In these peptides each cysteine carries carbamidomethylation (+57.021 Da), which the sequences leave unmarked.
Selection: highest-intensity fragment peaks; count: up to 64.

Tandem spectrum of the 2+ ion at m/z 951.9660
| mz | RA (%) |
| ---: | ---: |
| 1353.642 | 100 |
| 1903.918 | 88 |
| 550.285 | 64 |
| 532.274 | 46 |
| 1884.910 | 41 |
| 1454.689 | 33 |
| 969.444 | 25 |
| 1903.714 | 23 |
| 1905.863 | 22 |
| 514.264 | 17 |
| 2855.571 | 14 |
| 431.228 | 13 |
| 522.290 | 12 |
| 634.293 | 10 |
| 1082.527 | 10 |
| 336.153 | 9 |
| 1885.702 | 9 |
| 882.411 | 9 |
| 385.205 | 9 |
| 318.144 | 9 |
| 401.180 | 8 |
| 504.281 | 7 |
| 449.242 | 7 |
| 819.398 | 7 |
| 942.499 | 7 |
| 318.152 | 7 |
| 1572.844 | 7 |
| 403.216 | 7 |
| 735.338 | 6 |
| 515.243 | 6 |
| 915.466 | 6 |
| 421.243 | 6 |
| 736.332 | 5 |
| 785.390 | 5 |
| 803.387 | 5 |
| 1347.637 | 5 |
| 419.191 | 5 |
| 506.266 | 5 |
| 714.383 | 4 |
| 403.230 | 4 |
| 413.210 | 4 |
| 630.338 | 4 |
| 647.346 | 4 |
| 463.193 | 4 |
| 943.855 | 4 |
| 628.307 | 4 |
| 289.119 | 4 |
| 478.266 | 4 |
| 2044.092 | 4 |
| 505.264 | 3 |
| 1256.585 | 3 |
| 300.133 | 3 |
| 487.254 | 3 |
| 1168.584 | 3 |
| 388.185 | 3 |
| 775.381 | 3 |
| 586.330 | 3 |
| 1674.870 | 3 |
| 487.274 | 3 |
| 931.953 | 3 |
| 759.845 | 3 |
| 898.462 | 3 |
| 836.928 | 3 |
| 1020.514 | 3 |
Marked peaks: 634.29 y5; 735.34 y6 +T; 882.41 y7 +F; 969.44 y8 +S; 1082.53 y9 +I; 1256.59 y11 +SS; 1353.64 y12 +P; 1454.69 y13 +T; 336.15 b3 +FTS; 449.24 b4 +L; 550.29 b5 +T; 647.35 b6 +P; 1168.58 b11; 775.38 y14-H2O++; 819.40 y15-NH3++; 318.14 b3-H2O; 431.23 b4-H2O; 532.27 b5-H2O; 803.39 b8-H2O; 421.24 a4; 522.29 a5; 385.21 int. PSSI; 403.22 int. TSLT
Candidate sequences: {"FTSLTPSSISFTWEGSR": "99%"}
Monoisotopic mass: 1901.9159 Da; Precursor error: +0.8 ppm; Matched intensity: 53%; Bond coverage: 9 of 16; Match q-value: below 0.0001; Order taken from the database: F1-S3, W13-R17

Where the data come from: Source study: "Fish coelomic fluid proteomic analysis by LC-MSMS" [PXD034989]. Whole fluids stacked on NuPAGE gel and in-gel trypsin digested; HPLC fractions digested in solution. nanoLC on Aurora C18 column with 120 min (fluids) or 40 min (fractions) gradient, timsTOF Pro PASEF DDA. The peptides come from proteins digested with trypsin. Which instrument? timsTOF Pro.